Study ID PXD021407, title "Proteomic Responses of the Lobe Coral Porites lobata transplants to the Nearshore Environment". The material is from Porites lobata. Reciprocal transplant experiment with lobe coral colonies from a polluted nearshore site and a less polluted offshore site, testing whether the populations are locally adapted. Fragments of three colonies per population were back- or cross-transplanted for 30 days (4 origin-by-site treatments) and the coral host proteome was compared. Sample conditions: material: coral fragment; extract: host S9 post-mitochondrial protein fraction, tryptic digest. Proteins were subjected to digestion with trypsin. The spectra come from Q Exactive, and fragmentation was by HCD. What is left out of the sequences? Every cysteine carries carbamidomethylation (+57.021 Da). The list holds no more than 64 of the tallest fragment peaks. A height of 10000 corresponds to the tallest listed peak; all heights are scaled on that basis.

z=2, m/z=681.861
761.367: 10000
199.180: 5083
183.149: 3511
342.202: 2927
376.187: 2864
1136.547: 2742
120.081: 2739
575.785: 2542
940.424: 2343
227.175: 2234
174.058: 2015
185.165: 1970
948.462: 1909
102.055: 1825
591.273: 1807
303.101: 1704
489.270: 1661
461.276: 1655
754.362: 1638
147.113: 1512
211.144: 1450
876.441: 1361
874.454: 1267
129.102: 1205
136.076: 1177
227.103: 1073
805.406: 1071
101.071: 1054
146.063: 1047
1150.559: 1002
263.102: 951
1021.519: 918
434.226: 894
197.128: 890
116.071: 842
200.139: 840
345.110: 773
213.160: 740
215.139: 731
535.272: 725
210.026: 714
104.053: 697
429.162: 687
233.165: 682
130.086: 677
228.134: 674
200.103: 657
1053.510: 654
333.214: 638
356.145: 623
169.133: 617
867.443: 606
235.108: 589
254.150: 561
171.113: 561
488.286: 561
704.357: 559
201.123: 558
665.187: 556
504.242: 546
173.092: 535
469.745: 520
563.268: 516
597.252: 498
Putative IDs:
- ILDFIPESDSVK - almost certain, 99%
Mods: none
Backbone bonds with an ion: 7 of 11
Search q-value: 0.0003
Source protein: Radical SAM core domain-containing protein (PLOB_00012781, A0ABN8R0F5)
Protein's organism: Porites lobata
Order not shown by the fragments: P6-E7, S8-D9, S10-V11
Interpreted peaks: 102.055 = Imm-E; 120.081 = Imm-F; 129.102 = y1-H2O; 130.086 = y1-NH3; 147.113 = y1; 199.180 = a2; 227.175 = b2; 333.214 = y3; 342.202 = b3; 376.187 = int LDF; 429.162 = int PESD; 461.276 = a4; 489.270 = b4; 535.272 = y5; 761.367 = y7; 874.454 = y8; 1021.519 = y9; 1136.547 = y10